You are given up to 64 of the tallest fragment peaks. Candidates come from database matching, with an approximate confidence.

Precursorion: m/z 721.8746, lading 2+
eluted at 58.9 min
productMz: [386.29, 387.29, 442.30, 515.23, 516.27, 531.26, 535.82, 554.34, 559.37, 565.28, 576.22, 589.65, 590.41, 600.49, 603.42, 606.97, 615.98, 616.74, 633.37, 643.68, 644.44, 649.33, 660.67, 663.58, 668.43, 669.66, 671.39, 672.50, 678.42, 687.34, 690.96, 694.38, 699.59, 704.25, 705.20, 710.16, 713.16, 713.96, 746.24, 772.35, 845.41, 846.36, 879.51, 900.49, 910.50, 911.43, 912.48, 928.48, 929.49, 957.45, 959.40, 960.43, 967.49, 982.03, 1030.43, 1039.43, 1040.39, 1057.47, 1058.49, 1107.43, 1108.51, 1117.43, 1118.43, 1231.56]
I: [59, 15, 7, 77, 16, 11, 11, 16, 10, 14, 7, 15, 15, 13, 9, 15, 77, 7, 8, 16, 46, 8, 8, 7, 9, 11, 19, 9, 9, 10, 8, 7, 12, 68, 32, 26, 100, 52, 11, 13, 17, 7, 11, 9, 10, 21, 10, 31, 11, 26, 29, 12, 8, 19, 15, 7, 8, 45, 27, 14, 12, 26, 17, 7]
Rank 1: IVISANC[Propionamide]GVEPNR - 75%; alternatively other - 25%
Assigned peaks: 386.29 y3; 387.29 y3 isotope; 515.23 y4; 516.27 y4 isotope; 559.37 y10++; 615.98 y11++; 671.39 y6; 672.50 y6 isotope; 713.16 prec-H2O++; 772.35 b7; 845.41 y7; 846.36 y7 isotope; 900.49 a9; 910.50 b9-H2O; 911.43 b9-NH3; 912.48 b9-NH3 isotope; 928.48 b9; 929.49 b9 isotope; 959.40 y8; 960.43 y8 isotope; 1030.43 y9; 1039.43 b10-H2O; 1057.47 b10; 1058.49 b10 isotope; 1117.43 y10; 1118.43 y10 isotope

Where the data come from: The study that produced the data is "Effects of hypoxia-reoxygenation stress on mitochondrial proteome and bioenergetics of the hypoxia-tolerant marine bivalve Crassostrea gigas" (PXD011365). In terms of species, the sample is from Magallana gigas. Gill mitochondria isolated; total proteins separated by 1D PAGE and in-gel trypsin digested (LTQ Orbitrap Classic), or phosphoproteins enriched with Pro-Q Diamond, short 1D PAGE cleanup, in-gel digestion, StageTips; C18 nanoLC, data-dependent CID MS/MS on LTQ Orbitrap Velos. Conditions of this sample: material: gill mitochondria; extract: phosphoprotein-enriched mitochondrial proteins. Cleavage enzyme: trypsin. Dissociation method: CID. Fragment masses are of low resolution, good to about 0.5 m/z.